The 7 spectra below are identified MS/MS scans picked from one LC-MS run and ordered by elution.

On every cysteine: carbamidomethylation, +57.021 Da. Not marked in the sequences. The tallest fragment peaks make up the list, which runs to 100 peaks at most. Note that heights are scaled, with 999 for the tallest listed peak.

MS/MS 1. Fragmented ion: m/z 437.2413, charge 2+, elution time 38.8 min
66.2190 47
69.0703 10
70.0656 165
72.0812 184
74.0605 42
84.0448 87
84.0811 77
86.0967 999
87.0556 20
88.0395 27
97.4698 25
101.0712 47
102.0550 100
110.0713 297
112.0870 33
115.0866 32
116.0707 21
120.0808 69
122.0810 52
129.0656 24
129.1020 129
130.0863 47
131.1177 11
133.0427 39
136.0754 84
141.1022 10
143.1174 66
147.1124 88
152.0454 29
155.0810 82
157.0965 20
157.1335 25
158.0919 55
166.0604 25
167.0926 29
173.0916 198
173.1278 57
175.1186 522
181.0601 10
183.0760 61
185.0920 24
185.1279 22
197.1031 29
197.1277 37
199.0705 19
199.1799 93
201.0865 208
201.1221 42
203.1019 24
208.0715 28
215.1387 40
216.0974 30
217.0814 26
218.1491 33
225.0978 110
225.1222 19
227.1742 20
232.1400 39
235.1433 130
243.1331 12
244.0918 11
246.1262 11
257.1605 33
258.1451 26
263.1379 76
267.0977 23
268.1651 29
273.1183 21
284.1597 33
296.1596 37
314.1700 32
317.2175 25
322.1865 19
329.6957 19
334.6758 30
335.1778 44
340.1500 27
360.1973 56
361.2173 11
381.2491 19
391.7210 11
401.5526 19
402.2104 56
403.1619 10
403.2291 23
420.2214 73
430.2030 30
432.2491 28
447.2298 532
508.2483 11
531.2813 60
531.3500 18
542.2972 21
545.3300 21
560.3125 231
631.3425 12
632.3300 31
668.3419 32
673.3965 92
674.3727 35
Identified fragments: 175.1186 (y1); 232.1400 (y2); 360.1973 (y3); 447.2298 (y4); 560.3125 (y5); 673.3965 (y6); 201.0865 (b2); 314.1700 (b3); 158.0919 (y1-17); 430.2030 (y4-17); 542.2972 (y5-18); 183.0760 (b2-18); 296.1596 (b3-18); 102.0550 (a1); 173.0916 (a2); 157.1335 (internal AL-28); 173.1278 (internal IS-28); 185.1279 (internal AL); 199.1799 (internal LI-28); 201.1221 (internal IS); 216.0974 (internal SQ); 227.1742 (internal LI); 273.1183 (internal SQG); 84.0448 (imm. E-18); 86.0967 (imm. L/I); 101.0712 (imm. Q); 112.0870 (imm. R-17)
Proposed sequence: EALISQGR, probability 95%
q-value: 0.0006
Source protein: Coiled-coil domain-containing protein 127 (Ccdc127, Q3TC33)
Location: 104-111
Observed mass: 872.468 Da
Order taken from the database: E1-A2

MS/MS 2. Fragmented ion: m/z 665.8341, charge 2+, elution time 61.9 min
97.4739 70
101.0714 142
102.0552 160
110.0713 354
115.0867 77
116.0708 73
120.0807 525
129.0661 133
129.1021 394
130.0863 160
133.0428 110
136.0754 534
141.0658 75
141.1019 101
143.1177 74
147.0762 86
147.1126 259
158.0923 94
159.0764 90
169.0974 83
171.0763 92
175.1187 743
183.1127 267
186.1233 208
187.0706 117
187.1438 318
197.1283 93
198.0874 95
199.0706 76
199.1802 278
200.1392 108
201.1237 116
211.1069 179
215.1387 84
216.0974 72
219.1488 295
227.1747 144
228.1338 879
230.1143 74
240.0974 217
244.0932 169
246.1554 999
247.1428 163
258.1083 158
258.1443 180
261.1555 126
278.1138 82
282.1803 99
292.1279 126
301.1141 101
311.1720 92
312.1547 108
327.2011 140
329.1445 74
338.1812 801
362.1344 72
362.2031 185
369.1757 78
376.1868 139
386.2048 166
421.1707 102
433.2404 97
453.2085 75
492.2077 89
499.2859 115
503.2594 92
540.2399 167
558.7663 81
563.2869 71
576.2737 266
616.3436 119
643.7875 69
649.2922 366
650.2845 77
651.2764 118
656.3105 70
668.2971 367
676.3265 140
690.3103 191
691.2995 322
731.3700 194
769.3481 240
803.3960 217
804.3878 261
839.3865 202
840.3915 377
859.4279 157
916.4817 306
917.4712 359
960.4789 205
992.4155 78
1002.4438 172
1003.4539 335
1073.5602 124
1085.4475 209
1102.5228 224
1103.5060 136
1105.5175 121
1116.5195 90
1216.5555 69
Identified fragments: 175.1187 (y1); 246.1554 (y2); 503.2594 (y4); 616.3436 (y5); 731.3700 (y6); 859.4279 (y7); 960.4789 (y8); 1073.5602 (y9); 258.1083 (b2); 158.0923 (y1-17); 240.0974 (b2-18); 102.0552 (a1); 230.1143 (a2); 101.0714 (imm. Q)
Proposed sequence: EQLTQDLQEAR, probability 99%
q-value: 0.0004
Source protein: GRIP1-associated protein 1 (Gripap1, Q8VD04)
Location: 378-388
Observed mass: 1329.654 Da
Order taken from the database: E1-Q2, Q8-E9
Likely interfering peptide: INVYYNEATGGK, 2+, precursor 664.83. Ions: 147.1126 (y1); 228.1338 (b2); 261.1555 (y3); 327.2011 (b3); 362.2031 (y4); 433.2404 (y5); 676.3265 (y7); 839.3865 (y8)

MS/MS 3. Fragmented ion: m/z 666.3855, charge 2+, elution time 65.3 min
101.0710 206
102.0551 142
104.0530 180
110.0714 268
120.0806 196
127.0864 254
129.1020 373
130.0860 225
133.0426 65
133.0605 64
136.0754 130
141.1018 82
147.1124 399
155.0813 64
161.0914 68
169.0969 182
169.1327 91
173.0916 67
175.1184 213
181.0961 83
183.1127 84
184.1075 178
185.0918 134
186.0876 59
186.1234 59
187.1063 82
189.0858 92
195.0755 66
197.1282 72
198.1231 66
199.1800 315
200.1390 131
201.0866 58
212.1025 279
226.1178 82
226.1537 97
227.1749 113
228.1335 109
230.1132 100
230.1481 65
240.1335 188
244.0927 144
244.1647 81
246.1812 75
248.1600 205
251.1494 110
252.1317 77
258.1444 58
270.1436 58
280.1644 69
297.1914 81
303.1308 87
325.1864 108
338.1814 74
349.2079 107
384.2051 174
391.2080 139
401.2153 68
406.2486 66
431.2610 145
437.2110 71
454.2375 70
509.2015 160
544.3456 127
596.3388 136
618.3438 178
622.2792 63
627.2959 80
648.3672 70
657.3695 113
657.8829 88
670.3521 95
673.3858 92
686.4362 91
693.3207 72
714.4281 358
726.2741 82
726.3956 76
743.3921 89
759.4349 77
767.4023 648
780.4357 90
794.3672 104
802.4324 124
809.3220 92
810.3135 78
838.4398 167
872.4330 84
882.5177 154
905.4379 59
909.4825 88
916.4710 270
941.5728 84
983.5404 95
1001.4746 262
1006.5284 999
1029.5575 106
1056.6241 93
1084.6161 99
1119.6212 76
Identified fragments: 147.1124 (y1); 248.1600 (y2); 349.2079 (y3); 618.3438 (y6); 941.5728 (y9); 391.2080 (b3); 714.4281 (b6); 406.2486 (b7^2); 882.5177 (b8); 1084.6161 (b10); 129.1020 (y1-18); 130.0860 (y1-17); 230.1481 (y2-18); 686.4362 (a6); 1056.6241 (a10); 120.0806 (imm. F)
Proposed sequence: FSRPLLPATTTK, probability 99%
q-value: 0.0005
Source protein: PH and SEC7 domain-containing protein 3 (Psd3, Q2PFD7)
Location: 904-915
Observed mass: 1330.756 Da
Order taken from the database: F1-R3, P4-L6
Likely interfering peptide: TSNLNEELGQVK, 2+, precursor 666.35. Ions: 189.0858 (b2); 246.1812 (y2); 303.1308 (b3); 431.2610 (y4); 544.3456 (y5); 673.3858 (y6); 802.4324 (y7); 916.4710 (y8); 1029.5575 (y9)

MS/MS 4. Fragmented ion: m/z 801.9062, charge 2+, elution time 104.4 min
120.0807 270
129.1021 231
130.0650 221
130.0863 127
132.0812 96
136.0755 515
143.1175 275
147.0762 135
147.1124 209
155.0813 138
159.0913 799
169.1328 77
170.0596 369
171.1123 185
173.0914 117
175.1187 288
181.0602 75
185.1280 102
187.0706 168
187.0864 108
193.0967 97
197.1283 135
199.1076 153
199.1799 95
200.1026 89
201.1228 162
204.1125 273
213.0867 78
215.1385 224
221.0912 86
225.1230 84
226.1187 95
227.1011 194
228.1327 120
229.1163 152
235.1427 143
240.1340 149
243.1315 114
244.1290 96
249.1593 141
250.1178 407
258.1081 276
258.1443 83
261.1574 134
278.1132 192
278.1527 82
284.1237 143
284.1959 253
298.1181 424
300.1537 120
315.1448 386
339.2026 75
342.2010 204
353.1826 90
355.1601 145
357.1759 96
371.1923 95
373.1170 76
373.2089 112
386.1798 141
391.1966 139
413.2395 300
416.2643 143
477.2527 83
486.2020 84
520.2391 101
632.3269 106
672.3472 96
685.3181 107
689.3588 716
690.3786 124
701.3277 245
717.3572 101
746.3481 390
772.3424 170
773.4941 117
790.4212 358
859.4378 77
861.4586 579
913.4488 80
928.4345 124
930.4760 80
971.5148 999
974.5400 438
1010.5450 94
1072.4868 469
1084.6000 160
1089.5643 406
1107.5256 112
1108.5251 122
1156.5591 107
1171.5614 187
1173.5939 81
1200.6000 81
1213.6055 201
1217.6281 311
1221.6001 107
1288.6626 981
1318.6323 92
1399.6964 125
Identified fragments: 175.1187 (y1); 790.4212 (y7); 861.4586 (y8); 974.5400 (y9); 1089.5643 (y10); 1217.6281 (y11); 1288.6626 (y12); 315.1448 (b2); 386.1798 (b3); 672.3472 (y6-17); 1200.6000 (y11-17); 1399.6964 (y13-17); 298.1181 (b2-17); 300.1537 (internal DLA); 357.1759 (internal QDL); 120.0807 (imm. F); 159.0913 (imm. W)
Proposed sequence: WQAQDLATPQAFAR, probability 99%
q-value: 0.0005
Source protein: NAD-dependent protein deacylase sirtuin-5, mitochondrial (Sirt5, Q8K2C6)
Location: 80-93
Observed mass: 1601.798 Da
Order taken from the database: W1-Q2, T8-A13

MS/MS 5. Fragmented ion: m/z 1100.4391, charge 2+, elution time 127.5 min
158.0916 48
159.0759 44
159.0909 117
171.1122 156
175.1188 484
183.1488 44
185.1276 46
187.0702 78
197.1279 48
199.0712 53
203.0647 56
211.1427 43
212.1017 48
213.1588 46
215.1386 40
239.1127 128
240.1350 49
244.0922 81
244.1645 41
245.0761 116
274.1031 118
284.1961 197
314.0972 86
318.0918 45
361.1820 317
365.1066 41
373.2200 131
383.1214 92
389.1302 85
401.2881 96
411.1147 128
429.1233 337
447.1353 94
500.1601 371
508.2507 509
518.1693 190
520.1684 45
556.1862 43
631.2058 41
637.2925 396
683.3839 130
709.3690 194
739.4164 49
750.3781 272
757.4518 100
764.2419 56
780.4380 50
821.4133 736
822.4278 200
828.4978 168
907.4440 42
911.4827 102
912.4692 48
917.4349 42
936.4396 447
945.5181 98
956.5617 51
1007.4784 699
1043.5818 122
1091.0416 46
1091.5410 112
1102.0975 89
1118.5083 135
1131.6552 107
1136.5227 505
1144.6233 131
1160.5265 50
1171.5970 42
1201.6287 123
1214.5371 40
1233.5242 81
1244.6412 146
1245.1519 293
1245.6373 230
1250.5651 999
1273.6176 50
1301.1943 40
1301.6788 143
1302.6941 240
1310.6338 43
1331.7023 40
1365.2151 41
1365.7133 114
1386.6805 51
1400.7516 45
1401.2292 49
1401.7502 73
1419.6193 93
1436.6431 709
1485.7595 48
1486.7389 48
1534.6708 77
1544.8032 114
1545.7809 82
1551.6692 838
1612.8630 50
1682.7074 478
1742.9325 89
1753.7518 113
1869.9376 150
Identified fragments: 175.1188 (y1); 361.1820 (y3); 508.2507 (y4); 637.2925 (y5); 750.3781 (y6); 821.4133 (y7); 936.4396 (y8); 1007.4784 (y9); 1136.5227 (y10); 1250.5651 (y11); 1436.6431 (y12); 1551.6692 (y13); 1682.7074 (y14); 1753.7518 (y15); 245.0761 (b2); 447.1353 (b4); 518.1693 (b5); 764.2419 (b7); 158.0916 (y1-17); 1118.5083 (y10-18); 1419.6193 (y12-17); 314.0972 (b3-18); 429.1233 (b4-18); 500.1601 (b5-18); 631.2058 (b6-18); 159.0759 (internal DA-28); 185.1276 (internal AL); 187.0702 (internal DA); 203.0647 (internal DS); 244.0922 (internal NE); 274.1031 (internal SDA); 318.0918 (internal DSD); 389.1302 (internal DSDA); 159.0909 (imm. W)
Proposed sequence: EDSDAMDWNEADALEFGER, probability 99%
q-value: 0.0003
Source protein: Olfactory marker protein (Omp, Q64288)
Location: 110-128
Observed mass: 2198.864 Da
Order taken from the database: E1-D2, S3-D4, G17-E18

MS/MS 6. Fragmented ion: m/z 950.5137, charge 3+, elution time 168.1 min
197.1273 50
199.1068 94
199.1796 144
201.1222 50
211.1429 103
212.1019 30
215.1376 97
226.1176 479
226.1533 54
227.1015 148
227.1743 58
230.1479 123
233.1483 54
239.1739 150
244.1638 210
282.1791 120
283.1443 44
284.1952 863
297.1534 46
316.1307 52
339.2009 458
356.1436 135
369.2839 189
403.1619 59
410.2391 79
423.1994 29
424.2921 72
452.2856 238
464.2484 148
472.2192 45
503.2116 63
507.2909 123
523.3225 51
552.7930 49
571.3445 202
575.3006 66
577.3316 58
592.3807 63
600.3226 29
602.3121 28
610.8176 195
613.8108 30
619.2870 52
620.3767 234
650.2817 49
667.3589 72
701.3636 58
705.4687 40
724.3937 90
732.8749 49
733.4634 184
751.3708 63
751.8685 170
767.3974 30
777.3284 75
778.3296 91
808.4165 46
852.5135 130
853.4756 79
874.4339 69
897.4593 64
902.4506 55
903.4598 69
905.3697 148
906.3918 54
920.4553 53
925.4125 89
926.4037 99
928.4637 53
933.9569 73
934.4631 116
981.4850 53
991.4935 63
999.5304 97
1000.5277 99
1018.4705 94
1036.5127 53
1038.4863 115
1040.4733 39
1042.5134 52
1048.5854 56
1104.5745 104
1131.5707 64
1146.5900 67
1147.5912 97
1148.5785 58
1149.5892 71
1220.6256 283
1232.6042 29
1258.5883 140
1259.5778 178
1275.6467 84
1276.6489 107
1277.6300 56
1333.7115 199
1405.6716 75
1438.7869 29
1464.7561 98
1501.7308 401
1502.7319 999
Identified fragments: 233.1483 (y2); 571.3445 (y5); 852.5135 (y8); 230.1479 (b2); 701.3636 (b6); 1036.5127 (b9); 1149.5892 (b10); 575.3006 (b10^2); 1220.6256 (b11); 610.8176 (b11^2); 1333.7115 (b12); 667.3589 (b12^2); 1464.7561 (b13); 732.8749 (b13^2); 1104.5745 (b20^2); 215.1376 (y2-18); 1131.5707 (b10-18); 602.3121 (b11-17^2); 767.3974 (b14-18^2); 933.9569 (b17-18^2); 934.4631 (b17-17^2)
Proposed sequence: TKPNLM(+15.99)FSTLAIMSTMTLPLAPQLIT, probability 90%
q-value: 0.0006
Observed mass: 2848.519 Da
Order taken from the database: T1-K2, P3-M6, F7-T9, S14-L18, P19-L20, P22-L24, I25-T26

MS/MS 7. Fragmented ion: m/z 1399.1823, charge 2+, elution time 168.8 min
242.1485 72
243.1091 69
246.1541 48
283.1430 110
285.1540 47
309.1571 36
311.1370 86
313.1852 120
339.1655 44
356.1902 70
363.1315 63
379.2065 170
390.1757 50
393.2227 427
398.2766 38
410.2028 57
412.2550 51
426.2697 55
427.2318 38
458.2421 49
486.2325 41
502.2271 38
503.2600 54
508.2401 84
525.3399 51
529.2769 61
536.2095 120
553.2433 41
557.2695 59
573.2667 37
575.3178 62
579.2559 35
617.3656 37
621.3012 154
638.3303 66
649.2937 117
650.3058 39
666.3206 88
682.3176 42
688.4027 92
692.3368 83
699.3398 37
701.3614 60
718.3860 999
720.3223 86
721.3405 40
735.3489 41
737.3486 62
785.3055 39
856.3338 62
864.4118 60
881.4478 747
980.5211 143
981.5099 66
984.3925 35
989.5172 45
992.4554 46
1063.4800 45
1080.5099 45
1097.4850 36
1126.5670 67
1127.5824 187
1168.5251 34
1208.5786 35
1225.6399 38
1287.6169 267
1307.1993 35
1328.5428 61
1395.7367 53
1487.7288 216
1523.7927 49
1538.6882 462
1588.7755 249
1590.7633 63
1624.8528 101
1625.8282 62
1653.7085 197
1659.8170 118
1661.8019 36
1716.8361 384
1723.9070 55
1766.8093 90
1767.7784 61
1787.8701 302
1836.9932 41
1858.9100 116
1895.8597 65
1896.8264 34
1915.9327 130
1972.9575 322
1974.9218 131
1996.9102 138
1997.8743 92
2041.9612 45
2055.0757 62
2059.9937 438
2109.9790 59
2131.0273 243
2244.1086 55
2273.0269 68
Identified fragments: 246.1541 (y2); 393.2227 (y3); 718.3860 (y6); 881.4478 (y7); 980.5211 (y8); 1127.5824 (y9); 1287.6169 (y10); 1487.7288 (y12); 1588.7755 (y13); 1659.8170 (y14); 1716.8361 (y15); 1787.8701 (y16); 1858.9100 (y17); 1972.9575 (y19); 2059.9937 (y20); 2131.0273 (y21); 2244.1086 (y22); 311.1370 (b2); 553.2433 (b5); 666.3206 (b6); 737.3486 (b7); 1080.5099 (b12); 1208.5786 (b14); 701.3614 (y6-17); 864.4118 (y7-17); 2041.9612 (y20-18); 536.2095 (b5-17); 649.2937 (b6-17); 720.3223 (b7-17); 992.4554 (b11-17); 1063.4800 (b12-17); 283.1430 (a2); 638.3303 (a6); 243.1091 (internal AGN); 285.1540 (internal GNL); 356.1902 (internal AGNL); 390.1757 (internal FAGN); 410.2028 (internal FVY)
Proposed sequence: YFAGNLASGGAAGATSLCFVYPLDFAR selected as M+1, probability 90%
Observed mass: 2796.350 Da (M+1 peak)
Order taken from the database: Y1-F2, A3-N5, S16-L17, P22-D24, A26-R27
Likely interfering peptide: ALGAIVYITEIDPICALQACMDGFR, 2+, precursor 1399.19. Ions: 242.1485 (b3); 313.1852 (b4); 379.2065 (y3); 426.2697 (b5); 525.3399 (b6); 688.4027 (b7); 785.3055 (y6); 1097.4850 (y9); 1168.5251 (y10); 1328.5428 (y11); 1538.6882 (y13); 1653.7085 (y14); 2109.9790 (y18); 2273.0269 (y19)

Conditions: Sample origin: Mus musculus. Sample conditions: genotype: wild type. The protein sample was treated with trypsin for digestion. The spectra come from Q Exactive Plus, and fragmentation was by HCD.